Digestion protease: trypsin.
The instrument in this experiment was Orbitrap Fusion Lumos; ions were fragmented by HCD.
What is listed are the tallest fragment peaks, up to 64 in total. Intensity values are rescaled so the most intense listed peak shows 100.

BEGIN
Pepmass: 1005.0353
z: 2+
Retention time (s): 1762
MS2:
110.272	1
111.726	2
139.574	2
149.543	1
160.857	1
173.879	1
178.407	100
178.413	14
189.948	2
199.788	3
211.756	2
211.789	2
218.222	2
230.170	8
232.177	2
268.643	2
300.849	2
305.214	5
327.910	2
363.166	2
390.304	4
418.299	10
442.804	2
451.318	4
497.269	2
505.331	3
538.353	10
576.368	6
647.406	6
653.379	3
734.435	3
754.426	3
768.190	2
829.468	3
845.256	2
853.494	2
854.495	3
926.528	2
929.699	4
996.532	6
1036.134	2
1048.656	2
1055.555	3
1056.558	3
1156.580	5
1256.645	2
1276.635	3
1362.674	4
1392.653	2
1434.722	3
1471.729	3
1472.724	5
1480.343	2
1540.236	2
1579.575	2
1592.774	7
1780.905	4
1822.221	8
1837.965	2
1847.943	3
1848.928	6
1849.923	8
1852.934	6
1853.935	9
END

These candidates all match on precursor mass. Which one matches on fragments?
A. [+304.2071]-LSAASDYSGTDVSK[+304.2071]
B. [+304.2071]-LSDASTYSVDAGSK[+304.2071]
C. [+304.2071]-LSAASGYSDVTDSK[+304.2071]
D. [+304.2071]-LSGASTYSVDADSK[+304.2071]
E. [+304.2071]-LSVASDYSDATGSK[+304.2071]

The answer is C, [+304.2071]-LSAASGYSDVTDSK[+304.2071]. Matched ions (b and y): 11 for A, 5 for B, 14 for C, 6 for D and 5 for E.

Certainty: 99%
Peak annotations: 305.214: cleaved tag; 390.304: a1+; 418.299: b1+; 451.318: y1+; 505.331: b2+; 538.353: y2+; 576.368: b3+; 647.406: b4+; 653.379: y3+; 734.435: b5+; 754.426: y4+; 853.494: y5+; 996.532: precursor-NH3++; 1055.555: y7+; 1056.558: y7+ isotope; 1156.580: b9+; 1362.674: y10+; 1471.729: b12+; 1472.724: b12+ isotope